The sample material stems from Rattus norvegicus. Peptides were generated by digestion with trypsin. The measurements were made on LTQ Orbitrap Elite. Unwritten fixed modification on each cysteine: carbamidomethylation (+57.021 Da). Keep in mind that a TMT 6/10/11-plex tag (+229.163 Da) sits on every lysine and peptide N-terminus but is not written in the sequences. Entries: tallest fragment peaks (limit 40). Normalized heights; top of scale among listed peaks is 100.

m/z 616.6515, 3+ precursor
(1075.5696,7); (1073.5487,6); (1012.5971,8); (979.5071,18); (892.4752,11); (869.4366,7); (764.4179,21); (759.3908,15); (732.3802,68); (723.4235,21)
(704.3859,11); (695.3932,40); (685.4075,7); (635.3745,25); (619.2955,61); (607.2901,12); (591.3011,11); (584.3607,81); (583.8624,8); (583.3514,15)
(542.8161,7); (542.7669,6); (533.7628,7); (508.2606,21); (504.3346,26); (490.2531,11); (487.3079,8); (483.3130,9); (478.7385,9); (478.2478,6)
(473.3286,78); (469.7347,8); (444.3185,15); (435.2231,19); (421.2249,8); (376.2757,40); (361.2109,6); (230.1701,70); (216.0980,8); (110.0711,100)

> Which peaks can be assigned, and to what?
376.2757 y(1)+ +K, 504.3346 y(2)+ +Q, 635.3745 y(3)+ +M, 764.4179 y(4)+ +E, 892.4752 y(5)+ +Q, 979.5071 y(6)+ +S, 361.2109 b(1)+ +M, 490.2531 b(2)+ +E, 619.2955 b(3)+ +E, 732.3802 b(4)+ +L, 869.4366 b(5)+ +H, 435.2231 b(5)++, 478.7385 b(6)++ +S, 542.7669 b(7)++ +Q, 607.2901 b(8)++ +E, 487.3079 y(2)-NH3+, 469.7347 b(6)-H2O++, 533.7628 b(7)-H2O++, 591.3011 a(3)+, 704.3859 a(4)+, 216.0980 int SQ, 110.0711 imm(H), 230.1701 intact tag

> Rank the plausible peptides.
MEELHSQEMQK, probability 0.99